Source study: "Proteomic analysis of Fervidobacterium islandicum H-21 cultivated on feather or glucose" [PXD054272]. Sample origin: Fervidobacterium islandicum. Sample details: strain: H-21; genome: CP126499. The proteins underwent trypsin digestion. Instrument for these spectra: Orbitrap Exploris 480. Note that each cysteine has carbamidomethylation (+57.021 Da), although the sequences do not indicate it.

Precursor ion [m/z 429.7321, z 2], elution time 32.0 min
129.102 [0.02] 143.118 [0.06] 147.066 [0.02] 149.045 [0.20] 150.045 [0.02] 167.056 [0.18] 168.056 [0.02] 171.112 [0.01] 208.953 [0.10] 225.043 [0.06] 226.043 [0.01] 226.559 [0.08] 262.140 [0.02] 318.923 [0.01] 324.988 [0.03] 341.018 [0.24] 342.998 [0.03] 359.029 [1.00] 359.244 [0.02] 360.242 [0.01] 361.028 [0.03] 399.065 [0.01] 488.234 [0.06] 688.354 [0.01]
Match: GISIPEDK, tentative
Peak identities: 262.140: y(2), 488.234: y(4), 688.354: y(6), 171.112: b(2), 129.102: y(1)-H2O, 143.118: a(2)